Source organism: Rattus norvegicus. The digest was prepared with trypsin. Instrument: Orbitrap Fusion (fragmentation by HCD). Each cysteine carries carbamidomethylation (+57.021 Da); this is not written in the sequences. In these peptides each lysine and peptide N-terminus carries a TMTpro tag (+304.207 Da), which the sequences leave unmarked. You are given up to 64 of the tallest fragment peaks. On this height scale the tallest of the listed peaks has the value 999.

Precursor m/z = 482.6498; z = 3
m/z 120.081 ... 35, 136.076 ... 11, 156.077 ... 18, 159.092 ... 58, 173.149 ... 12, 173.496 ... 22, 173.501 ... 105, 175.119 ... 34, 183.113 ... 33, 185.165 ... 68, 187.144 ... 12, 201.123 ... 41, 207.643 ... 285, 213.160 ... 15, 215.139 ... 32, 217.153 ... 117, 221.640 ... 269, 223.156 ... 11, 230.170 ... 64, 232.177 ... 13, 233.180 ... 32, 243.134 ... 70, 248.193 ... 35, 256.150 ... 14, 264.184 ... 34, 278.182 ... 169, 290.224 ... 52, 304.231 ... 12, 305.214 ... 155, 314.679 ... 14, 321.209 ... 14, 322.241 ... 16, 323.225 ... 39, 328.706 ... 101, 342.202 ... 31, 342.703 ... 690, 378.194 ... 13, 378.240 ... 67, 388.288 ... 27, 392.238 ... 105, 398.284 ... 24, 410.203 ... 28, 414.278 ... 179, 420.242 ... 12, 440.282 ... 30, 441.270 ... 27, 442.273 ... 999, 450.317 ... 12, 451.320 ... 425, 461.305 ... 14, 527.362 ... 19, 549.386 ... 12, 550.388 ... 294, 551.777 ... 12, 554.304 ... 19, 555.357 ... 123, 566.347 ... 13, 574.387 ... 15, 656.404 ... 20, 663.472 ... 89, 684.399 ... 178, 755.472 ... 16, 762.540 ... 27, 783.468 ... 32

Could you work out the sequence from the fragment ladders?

The precursor, m/z 482.6498 with charge state 3+, has neutral mass 1444.928 Da.

y series from the C-terminal end, starting value H2O + H+ (19.018):
y1 451.320: +432.302 = K(+304.21)
y2 550.388: +99.068 = V
y3 663.472: +113.084 = L/I
y4 762.540: +99.068 = V
Taking the last y ion from MH+ leaves 683.39 = a stretch of undetermined residues

b series | from N-terminus | start H+ (1.007):
b1 442.273: +441.266 = H with the terminal +304.21
b2 555.357: +113.084 = L/I
b3 684.399: +129.042 = E
b4 783.468: +99.069 = V
Delta mass, final b ion to full peptide (MH+ minus water): 644.46 = a stretch of undetermined residues

The matched peptide is HIEVIVK, calculated mass 1444.926 Da. The steps do not tell L from I, so the letters chosen there are not shown by the ladders.

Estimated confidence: 99%
Peak annotations: 185.165 internal VI-CO; 213.160 internal VI; 215.139 internal IE-CO; 221.640 b1^2; 243.134 internal IE; 278.182 b2^2; 305.214 intact tag; 342.202 internal IEV; 342.703 b3^2; 392.238 b4^2; 414.278 a1; 441.270 internal EVIV; 442.273 b1; 451.320 y1; 527.362 a2; 550.388 y2; 555.357 b2; 656.404 a3; 663.472 y3; 684.399 b3; 755.472 a4; 762.540 y4; 783.468 b4